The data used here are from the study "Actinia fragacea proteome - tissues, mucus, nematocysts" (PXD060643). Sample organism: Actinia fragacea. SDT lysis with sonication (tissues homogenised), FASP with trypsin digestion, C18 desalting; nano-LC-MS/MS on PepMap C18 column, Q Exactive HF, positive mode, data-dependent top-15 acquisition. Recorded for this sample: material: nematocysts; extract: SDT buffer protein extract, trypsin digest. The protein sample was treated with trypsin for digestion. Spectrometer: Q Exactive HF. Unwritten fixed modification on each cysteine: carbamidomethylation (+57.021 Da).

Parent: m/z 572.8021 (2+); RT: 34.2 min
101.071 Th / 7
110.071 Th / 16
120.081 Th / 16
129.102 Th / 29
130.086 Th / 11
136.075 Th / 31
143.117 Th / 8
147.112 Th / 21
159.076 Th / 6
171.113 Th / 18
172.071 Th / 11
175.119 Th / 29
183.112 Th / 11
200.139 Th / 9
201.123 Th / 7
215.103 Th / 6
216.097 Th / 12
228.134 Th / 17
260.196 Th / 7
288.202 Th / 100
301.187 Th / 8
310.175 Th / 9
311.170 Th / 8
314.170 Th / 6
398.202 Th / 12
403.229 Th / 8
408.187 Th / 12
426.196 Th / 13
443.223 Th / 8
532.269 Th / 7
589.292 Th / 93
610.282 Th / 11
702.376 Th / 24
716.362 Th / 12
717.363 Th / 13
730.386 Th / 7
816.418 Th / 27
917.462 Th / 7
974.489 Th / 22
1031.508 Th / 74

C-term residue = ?
Arginine, i.e. R.

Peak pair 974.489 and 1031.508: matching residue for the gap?
The gap comes to 57.019. The residue that fits is glycine (G), residue mass 57.021.

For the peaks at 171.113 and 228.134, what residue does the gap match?
The step is 57.021; glycine (G) has residue mass 57.021 and matches it.

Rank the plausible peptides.
IGGTNIGEDIR (prob. 99%)

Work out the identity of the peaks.
a2 143.117
internal GT 159.076
b2 171.113
y1 175.119
a3 200.139
internal TN 216.097
b3 228.134
y2 288.202
b4-18 311.170
y3 403.229
b5-17 426.196
b5 443.223
y4 532.269
y5 589.292
y6 702.376
y7 816.418
y8 917.462
y9 974.489
y10 1031.508

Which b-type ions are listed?
b2, b3 and b5.